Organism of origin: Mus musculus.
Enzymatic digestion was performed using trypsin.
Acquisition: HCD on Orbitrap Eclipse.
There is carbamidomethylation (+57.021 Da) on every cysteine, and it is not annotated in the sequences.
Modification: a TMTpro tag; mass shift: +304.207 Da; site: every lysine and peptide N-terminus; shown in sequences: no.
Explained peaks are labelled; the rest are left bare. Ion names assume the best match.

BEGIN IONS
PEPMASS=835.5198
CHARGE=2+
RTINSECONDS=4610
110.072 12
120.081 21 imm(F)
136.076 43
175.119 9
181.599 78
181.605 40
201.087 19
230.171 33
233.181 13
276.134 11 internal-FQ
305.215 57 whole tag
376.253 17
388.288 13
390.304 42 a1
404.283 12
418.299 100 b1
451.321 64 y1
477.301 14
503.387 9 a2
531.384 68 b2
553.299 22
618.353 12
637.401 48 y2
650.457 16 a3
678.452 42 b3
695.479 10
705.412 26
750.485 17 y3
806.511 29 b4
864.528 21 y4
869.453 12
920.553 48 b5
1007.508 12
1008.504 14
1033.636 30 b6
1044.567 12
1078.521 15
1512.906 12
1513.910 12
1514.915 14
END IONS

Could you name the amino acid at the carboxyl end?
Residue: lysine (K).

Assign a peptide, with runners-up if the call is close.
LLFQNLWK
Confidence: 0.99

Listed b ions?
b1, b2, b3, b4, b5 and b6.

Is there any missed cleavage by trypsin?
Missed sites: 0.